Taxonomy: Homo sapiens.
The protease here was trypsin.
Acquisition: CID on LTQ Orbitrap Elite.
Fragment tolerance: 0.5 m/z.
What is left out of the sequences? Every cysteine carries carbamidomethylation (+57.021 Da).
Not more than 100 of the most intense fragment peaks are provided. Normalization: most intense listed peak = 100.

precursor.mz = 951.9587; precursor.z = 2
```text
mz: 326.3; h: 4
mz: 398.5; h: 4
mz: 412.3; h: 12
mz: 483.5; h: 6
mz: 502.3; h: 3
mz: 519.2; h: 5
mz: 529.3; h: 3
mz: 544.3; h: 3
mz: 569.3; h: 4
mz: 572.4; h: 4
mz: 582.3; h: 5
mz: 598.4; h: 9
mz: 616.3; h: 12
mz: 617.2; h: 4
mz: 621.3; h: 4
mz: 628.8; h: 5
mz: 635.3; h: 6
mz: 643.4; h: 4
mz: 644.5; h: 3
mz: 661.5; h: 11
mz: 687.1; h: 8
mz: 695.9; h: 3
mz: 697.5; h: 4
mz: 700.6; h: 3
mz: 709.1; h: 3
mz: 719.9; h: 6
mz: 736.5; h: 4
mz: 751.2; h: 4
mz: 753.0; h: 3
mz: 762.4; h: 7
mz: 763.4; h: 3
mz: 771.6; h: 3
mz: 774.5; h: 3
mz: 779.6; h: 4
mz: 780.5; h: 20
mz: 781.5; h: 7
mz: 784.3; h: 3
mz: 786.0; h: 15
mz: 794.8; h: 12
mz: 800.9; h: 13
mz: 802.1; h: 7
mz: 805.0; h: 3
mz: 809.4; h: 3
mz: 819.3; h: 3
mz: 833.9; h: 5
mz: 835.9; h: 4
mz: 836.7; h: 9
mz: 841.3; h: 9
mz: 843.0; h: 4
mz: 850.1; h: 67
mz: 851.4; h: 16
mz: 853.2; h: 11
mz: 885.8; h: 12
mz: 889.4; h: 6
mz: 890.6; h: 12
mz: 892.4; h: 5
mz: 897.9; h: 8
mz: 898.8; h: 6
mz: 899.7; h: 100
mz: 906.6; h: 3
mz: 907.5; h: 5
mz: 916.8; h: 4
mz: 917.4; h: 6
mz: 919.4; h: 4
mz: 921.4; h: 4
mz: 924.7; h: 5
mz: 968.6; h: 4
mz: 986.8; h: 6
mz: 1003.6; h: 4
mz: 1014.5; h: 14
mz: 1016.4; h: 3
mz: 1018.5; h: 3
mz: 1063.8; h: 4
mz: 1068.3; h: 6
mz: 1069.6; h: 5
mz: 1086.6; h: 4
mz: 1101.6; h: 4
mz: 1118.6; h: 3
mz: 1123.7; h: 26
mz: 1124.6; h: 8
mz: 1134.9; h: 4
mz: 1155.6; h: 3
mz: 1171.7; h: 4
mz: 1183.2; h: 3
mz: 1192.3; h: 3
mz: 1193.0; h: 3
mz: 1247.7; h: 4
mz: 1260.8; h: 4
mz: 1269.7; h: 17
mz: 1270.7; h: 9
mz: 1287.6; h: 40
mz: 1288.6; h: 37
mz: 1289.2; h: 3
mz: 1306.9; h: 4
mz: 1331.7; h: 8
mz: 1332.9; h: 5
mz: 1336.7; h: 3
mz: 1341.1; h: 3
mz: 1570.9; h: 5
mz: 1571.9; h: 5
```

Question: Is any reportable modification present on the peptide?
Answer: The answer is no.

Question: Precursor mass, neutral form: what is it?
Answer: Subtract 1.00728 from the m/z and multiply the result by 2: 1901.903 Da.

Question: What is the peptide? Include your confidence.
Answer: VVGGCVAHPHSWPWQVS
Est. probability: 0.99

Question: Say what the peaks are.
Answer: 519.2 is y4; 616.3 is y5 +P; 889.4 is y7 +SW; 1123.7 is y9 +PH; 1331.7 is y11 +AH; 853.2 is y15(2+); 572.4 is b6; 643.4 is b7 +A; 780.5 is b8 +H; 1014.5 is b10 +PH; 1101.6 is b11 +S; 1287.6 is b12 +W; 1570.9 is b14 +PW; 786.0 is b14(2+); 850.1 is b15(2+) +Q; 899.7 is b16(2+) +V; 502.3 is y4-17; 598.4 is y5-18; 762.4 is b8-18; 1269.7 is b12-18; 890.6 is b16-18(2+); 544.3 is a6; 617.2 is y5 iso1; 763.4 is b8-18 iso1; 781.5 is b8 iso1; 1124.6 is y9 iso1; 1270.7 is b12-18 iso1; 1288.6 is b12 iso1; 1332.9 is y11 iso1; 1571.9 is b14 iso1

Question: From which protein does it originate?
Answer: Plasminogen (PLG, P00747), residues 581 to 597.

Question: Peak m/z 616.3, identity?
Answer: Peak m/z 616.3 -> y5: the last 5 residues (PWQVS), charge 1+.